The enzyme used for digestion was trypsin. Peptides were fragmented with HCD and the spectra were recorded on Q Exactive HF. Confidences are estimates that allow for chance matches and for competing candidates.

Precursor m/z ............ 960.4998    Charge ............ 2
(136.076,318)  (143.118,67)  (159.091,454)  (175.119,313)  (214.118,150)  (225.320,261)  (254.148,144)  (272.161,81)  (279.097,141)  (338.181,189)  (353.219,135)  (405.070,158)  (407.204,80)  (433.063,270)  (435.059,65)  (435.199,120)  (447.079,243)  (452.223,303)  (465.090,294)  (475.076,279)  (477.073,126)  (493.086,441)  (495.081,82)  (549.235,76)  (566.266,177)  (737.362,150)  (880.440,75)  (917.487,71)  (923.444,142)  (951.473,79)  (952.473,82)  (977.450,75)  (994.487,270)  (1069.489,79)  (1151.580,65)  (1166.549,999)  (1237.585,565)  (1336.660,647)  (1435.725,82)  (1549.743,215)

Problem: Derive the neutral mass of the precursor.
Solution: In daltons, 1918.985, from (m/z − 1.00728) × 2.

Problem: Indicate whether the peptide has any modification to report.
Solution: None.

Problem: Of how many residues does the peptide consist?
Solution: Number of residues: 18.

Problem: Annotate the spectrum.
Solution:
y1 +R 175.12
y3 +MT 407.20
y9 1069.49
y10 +P 1166.55
y11 +A 1237.59
y12 +V 1336.66
y13 +V 1435.73
y14 +N 1549.74
b3 +GIT 272.16
b3-H2O 254.15
b4-H2O 353.22
a2 143.12

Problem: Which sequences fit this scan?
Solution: GITVNVVAPGFIETDMTR, 99%

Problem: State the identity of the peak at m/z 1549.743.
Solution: The peak at m/z 1549.743 is the ion y14, which here means the last 14 residues (NVVAPGFIETDMTR), charge 1+.